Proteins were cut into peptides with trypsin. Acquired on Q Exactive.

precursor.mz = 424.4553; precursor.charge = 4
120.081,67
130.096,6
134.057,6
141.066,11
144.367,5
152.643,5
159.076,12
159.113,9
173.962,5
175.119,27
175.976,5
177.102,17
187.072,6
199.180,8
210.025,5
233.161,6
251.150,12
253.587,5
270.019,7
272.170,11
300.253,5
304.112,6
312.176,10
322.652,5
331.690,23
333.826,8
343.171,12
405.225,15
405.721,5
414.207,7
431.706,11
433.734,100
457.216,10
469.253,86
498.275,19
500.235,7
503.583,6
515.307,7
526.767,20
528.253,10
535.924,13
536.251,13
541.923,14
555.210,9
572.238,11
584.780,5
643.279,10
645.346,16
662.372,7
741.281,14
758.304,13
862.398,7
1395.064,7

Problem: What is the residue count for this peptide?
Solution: 15 residues in total.

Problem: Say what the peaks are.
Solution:
mz,ion
175.119,y1 +R
272.170,y2 +P
515.307,y4 +SR
662.372,y5 +F
331.690,y5²⁺
405.225,y6²⁺ +F
433.734,y7²⁺ +G
469.253,y8²⁺ +A
526.767,y9²⁺ +D
503.583,y13³⁺
541.923,y14³⁺ +D
187.072,b2 +AD
343.171,b3 +R
414.207,b4 +A
528.253,b5 +N
643.279,b6 +D
758.304,b7 +D
498.275,y4-NH3
645.346,y5-NH3
741.281,b7-NH3
159.076,a2
457.216,DRAN internal
120.081,immonium F

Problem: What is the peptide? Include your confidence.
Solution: ADRANDDAGFFSRPR
Est. probability: 99%
Other possibilities: none close